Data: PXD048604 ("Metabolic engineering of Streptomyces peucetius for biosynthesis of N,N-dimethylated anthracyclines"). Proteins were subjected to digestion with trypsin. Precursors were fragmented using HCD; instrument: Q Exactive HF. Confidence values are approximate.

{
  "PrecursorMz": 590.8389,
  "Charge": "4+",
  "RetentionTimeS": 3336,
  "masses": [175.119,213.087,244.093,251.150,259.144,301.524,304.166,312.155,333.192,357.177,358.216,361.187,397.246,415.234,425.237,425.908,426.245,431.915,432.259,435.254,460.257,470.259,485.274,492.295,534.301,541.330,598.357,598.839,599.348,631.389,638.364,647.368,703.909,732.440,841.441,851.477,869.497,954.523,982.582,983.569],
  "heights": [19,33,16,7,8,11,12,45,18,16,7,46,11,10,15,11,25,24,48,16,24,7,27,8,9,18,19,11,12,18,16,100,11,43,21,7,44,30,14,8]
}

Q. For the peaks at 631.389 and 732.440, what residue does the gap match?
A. The difference is 101.051, which corresponds to threonine (T), residue mass 101.048.

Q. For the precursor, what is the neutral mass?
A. From (m/z − 1.00728) × 4 we get 2359.326 Da.

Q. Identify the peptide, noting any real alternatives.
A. GGELLKDAGLLPDVLHTSLQKR
Assignment confidence: 99%

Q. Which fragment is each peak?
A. {"y1": 175.119, "int. PD": 213.087, "b3": 244.093, "int. LH": 251.150, "int. PDV": 312.155, "b4": 357.177, "int. LPDV": 425.237, "y7-H2O^2": 426.245, "y11^3": 431.915, "y7^2": 435.254, "b5": 470.259, "b11^2": 534.301, "y9^2": 541.330, "b6": 598.357, "y10^2": 598.839, "y5": 631.389, "y11-H2O^2": 638.364, "y11^2": 647.368, "y12^2": 703.909, "y6": 732.440, "b9": 841.441, "y7-H2O": 851.477, "y7": 869.497, "b10": 954.523, "y8": 982.582}

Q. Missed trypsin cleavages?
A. The enzyme failed to cut after K6 and K21, giving a count of 2.

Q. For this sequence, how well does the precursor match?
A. Theoretical m/z 590.8379; mass error +1.8 ppm.

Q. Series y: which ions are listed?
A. y1, y5, y6, y7, y8, y9, y10, y11 and y12.

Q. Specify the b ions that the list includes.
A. b3, b4, b5, b6, b9, b10 and b11.